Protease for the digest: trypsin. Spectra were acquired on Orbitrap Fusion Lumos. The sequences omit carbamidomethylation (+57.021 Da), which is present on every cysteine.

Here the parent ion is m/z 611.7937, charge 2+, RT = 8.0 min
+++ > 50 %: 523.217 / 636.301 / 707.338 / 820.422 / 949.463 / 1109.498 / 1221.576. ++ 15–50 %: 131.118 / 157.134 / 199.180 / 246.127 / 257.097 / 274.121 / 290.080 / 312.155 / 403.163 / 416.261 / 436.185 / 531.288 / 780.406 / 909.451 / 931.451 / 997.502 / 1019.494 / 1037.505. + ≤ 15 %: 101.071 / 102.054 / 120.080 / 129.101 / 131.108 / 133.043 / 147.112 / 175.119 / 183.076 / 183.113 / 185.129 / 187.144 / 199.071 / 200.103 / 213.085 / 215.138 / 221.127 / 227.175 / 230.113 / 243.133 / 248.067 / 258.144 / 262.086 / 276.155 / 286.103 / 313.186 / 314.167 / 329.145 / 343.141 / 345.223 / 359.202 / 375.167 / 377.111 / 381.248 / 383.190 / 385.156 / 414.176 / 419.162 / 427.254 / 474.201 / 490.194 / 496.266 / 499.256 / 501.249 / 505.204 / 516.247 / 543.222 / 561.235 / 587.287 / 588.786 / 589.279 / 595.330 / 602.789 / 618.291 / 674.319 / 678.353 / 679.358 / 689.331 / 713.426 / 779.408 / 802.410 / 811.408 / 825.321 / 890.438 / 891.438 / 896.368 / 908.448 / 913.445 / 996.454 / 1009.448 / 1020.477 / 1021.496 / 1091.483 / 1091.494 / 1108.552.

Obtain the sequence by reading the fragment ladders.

Precursor record: m/z 611.7937 | charge 2+ | neutral mass 1221.573 Da.

y ladder from the C-terminus, baseline water + proton = 19.018:
y1 147.112: +128.094 = K
y2 276.155: +129.043 = E
y3 436.185: +160.030 = C(+57.02)
y4 523.217: +87.032 = S
y5 636.301: +113.084 = L/I
y6 707.338: +71.037 = A
y7 820.422: +113.084 = L/I
y8 949.463: +129.041 = E
y9 1109.498: +160.035 = C(+57.02)
From the final y ion to the whole peptide (MH+): 113.08 = L/I

b ions: N-terminus first, starting mass one proton (1.007):
b2 274.121: +273.114 = a gap, perhaps C(+57.02) + L/I, or S + W
b3 403.163: +129.042 = E
b4 516.247: +113.084 = L/I
b5 587.287: +71.040 = A

The peptide matched here is ICELALSCEK; its mass is calculated as 1221.573 Da. The masses do not tell L from I, so that choice is not read from the ladders.

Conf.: 99%
Peak identities: {"y8": 949.46, "y6": 707.34, "y7": 820.42, "y9": 1109.50, "y4": 523.22, "y5": 636.30, "b3": 403.16, "b2": 274.12, "internal CE": 290.08, "y3": 436.19, "y8-H2O": 931.45, "internal LA-CO": 157.13, "a2": 246.13, "internal CE-CO": 262.09, "internal CELA": 474.20, "imm. C(cam)": 133.04, "y9-H2O": 1091.48, "internal LA": 185.13, "y2": 276.16, "internal EL-CO": 215.14, "y1": 147.11, "y2-H2O": 258.14, "internal SCE": 377.11, "imm. E": 102.05, "y1-H2O": 129.10, "b4": 516.25, "y6-H2O": 689.33, "internal LSCE": 490.19, "internal SC": 248.07, "a3": 375.17, "internal EL": 243.13, "b3-H2O": 385.16, "b5": 587.29, "y7-H2O": 802.41, "y3-NH3": 419.16, "internal ELAL": 427.25, "p-H2O^2": 602.79, "y5-H2O": 618.29, "y4-H2O": 505.20}